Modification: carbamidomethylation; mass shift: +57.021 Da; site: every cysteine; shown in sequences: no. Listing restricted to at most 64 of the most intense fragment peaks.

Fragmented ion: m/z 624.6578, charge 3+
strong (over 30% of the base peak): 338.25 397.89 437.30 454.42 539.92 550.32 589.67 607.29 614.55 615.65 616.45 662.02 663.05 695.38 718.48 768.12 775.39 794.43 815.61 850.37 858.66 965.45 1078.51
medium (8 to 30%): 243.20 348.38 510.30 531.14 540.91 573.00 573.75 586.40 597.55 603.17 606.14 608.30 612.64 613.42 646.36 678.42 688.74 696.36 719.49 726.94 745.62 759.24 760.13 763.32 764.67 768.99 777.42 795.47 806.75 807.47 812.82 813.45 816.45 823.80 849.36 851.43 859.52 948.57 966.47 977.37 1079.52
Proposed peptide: NQPAVNAVIDGNEIVYR (confidence 99%)
Molecular formula: C81H130N24O27; Calculated monoisotopic mass: 1870.9537 Da; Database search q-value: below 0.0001; Measured neutral mass: 1870.952 Da
Assignments: y2 at 338.25, y3 at 437.30, y4 at 550.32, y7 at 850.37, y8 at 965.45, y9 at 1078.51, y9^2 at 539.92, y10^2 at 589.67, y15^2 at 815.61, b2 at 243.20, b5 at 510.30, b7 at 695.38, b8 at 794.43, b8^2 at 397.89, b9^2 at 454.42, b12^2 at 597.55, b13^2 at 662.02, b14^2 at 718.48, b15^2 at 768.12, b16^2 at 849.36, b6-NH3 at 607.29, b7 iso1 at 696.36, b8 iso1 at 795.47, y7 iso1 at 851.43, y8 iso1 at 966.47

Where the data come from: The sample derives from Magallana gigas. Sample conditions: material: gill mitochondria; extract: phosphoprotein-enriched mitochondrial proteins. Enzyme: trypsin. MS2 resolution: low (0.5 m/z tolerance).